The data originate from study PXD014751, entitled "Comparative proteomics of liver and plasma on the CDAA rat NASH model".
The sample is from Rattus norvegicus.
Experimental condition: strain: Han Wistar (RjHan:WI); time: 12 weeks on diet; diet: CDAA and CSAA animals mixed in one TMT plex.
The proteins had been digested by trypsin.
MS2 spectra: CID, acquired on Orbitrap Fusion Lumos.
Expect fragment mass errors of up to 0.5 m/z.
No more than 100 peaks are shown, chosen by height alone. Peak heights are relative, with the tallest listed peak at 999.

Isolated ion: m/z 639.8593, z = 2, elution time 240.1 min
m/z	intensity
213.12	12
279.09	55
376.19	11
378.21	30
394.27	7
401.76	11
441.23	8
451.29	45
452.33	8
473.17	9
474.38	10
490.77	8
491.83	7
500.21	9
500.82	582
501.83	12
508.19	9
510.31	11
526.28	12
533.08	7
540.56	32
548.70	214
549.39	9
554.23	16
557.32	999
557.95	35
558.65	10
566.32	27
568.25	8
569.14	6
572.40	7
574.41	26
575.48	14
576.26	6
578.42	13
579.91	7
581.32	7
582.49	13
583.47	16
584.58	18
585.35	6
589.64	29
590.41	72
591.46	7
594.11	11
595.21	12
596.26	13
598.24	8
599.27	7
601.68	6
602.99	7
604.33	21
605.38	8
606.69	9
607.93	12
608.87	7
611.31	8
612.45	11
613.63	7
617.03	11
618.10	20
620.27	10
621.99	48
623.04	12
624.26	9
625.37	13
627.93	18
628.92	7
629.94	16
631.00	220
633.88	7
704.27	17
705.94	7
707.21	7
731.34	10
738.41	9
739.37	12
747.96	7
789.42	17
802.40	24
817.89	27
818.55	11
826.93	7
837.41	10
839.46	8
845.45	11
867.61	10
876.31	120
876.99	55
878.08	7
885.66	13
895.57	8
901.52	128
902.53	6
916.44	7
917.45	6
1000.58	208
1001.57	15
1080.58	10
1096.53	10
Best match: (tmt)-EGDSIAVVLF [0.99]
PTMs: a TMT 6/10/11-plex tag on the N-terminus
Molecular formula: C56[13C]4H96N11[15N]O18
Calculated mass: 1277.7070 Da
Precursor error: -2.3 ppm
Matched intensity: 20%
Organism: Rattus norvegicus
Neutral mass: 1277.704 Da
Cleavage: one end was not made by the enzyme
Residues whose order the peaks leave open: E1-S4, I5-A6, L9-F10
Identified fragments:
y(2)+	279.09
y(3)+	378.21
b(4)+	618.10
b(6)+	802.40
b(7)+	901.52
b(8)+	1000.58
a(4)+	590.41
precursor-H2O++	631.00
b(8)+ 13C	1001.57